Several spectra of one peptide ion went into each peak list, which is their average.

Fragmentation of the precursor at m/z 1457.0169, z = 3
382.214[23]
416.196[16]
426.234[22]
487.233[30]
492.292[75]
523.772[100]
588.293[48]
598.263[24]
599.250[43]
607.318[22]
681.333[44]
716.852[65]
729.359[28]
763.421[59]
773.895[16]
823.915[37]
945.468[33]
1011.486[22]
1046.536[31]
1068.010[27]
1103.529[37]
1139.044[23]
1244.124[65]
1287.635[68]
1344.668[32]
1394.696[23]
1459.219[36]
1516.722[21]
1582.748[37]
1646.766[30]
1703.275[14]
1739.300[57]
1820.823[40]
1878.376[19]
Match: LEAGMNLYGQEMDETISPLAANMGWTIAWEPADRDFIGR
Reliability: very high, 98%
Theoretical neutral mass: 4368.0290 Da; Intensity explained: 79%; Bonds covered: 19 of 38; Protein match: Aminomethyltransferase (gcvT, P27248); Protein positions: 229-267; Species: Escherichia coli; Order not fixed by the main ion series: L1-L7, G9-M12, T15-I16, P18-L19, N22-M23, G24-W25, T26-I27, P31-D33, F36-R39
Assigned peaks: 382.214 [y6++], 416.196 [internal-GMNL], 492.292 [y4], 523.772 [y9++], 588.293 [y10++], 598.263 [b6-H2O], 599.250 [b6-NH3], 607.318 [y5], 681.333 [y11++], 716.852 [y12++], 729.359 [b7], 763.421 [y6], 823.915 [y14++], 945.468 [y16++], 1046.536 [y9], 1068.010 [y18++], 1103.529 [y19++], 1139.044 [y20++], 1244.124 [y22++], 1287.635 [y23++], 1394.696 [y25++], 1459.219 [y26++], 1516.722 [y27++], 1739.300 [y31++]

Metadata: The analysed material came from Escherichia coli. Ions fragmented via HCD.